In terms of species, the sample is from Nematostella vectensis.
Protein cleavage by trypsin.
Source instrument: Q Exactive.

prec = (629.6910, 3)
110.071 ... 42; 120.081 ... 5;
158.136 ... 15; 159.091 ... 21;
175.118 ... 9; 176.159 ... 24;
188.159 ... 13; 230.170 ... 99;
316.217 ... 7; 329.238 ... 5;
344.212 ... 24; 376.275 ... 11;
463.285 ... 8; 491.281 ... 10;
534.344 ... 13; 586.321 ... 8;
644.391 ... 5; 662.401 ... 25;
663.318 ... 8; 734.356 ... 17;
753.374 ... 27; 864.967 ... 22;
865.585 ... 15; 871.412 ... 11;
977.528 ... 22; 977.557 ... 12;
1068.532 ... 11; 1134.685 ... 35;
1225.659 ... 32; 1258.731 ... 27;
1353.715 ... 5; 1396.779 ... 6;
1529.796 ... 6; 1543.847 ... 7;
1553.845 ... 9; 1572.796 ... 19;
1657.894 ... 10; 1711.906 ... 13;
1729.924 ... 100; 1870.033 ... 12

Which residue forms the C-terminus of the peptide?
Lysine, K.

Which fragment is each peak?
120.081 = imm F | 230.170 = whole tag | 316.217 = a1 | 344.212 = b1 | 376.275 = y1 | 463.285 = a2 | 491.281 = b2 | 534.344 = y3 | 644.391 = y4-H2O | 662.401 = y4 | 753.374 = b4 | 1134.685 = y6 | 1225.659 = b6 | 1353.715 = b7 | 1396.779 = y8 | 1543.847 = y9

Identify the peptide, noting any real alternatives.
(tmt)-NFFDK(tmt)DQTGK(tmt), 0.99

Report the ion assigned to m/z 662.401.
You are looking at y4 at m/z 662.401, which corresponds to the last 4 residues (QTGK), charge 1+.

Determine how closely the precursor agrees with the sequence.
+0.3 ppm, based on a calculated m/z of 629.6908.

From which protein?
Alpha actinin (NEMVEDRAFT_v1g206855, A7S4X0), residues 760 to 769 (other genes whose proteins hold it: 1).

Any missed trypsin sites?
The chain stayed uncut after K5, which makes 1.